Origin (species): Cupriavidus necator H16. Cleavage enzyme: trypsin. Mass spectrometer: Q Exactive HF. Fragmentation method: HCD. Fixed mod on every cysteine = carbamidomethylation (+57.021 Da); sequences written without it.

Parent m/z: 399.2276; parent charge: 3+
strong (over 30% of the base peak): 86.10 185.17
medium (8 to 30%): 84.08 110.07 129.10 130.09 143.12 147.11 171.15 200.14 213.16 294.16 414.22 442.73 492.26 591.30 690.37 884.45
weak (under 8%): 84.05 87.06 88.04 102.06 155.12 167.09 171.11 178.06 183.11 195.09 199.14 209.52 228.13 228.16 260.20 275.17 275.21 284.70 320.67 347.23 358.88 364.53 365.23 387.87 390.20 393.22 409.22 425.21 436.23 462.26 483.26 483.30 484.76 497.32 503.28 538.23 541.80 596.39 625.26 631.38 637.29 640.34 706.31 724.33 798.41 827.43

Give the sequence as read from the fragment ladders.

Since the precursor at m/z 399.2276 has charge 3+, its neutral mass is 1194.661 Da.

The y series is read from the C-terminus and starts from water plus a proton (19.018):
y1 147.11: +128.09 = K
y2 260.20: +113.09 = L/I
y3 347.23: +87.03 = S
y4 462.26: +115.03 = D
y5 591.30: +129.04 = E
y6 690.37: +99.07 = V
y7 827.43: +137.06 = H
y8 884.45: +57.02 = G
Going from the last y ion to the whole peptide (MH+): 311.22 = an unread stretch

These singly charged ions give only part of the sequence: <gap 311.22>GHVEDSLK. L = Leu or Ile.

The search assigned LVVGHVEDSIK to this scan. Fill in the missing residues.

LVV weighs 311.221, for the gap of 311.22.
The peptide's calculated mass is 1194.661 Da.

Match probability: 99%
Peak labels: 84.05 -> imm E-H2O; 84.08 -> imm K-NH3; 86.10 -> imm L/I; 88.04 -> imm D; 102.06 -> imm E; 110.07 -> imm H; 129.10 -> y1-H2O; 130.09 -> y1-NH3; 147.11 -> y1; 167.09 -> int. GH-CO; 171.15 -> int. VV-CO; 185.17 -> a2; 195.09 -> int. GH; 199.14 -> int. VV; 213.16 -> b2; 260.20 -> y2; 294.16 -> int. VGH; 347.23 -> y3; 393.22 -> p-H2O^3+; 414.22 -> y7^2+; 442.73 -> y8^2+; 462.26 -> y4; 483.26 -> y9-H2O^2+; 492.26 -> y9^2+; 541.80 -> y10^2+; 591.30 -> y5; 690.37 -> y6; 827.43 -> y7; 884.45 -> y8
Likely also present: NIGISAHIDAGK, 3+, precursor 399.22. Ions: 228.13 -> b2; 275.17 -> y3; 390.20 -> y4; 503.28 -> y5; 640.34 -> y6; 798.41 -> y8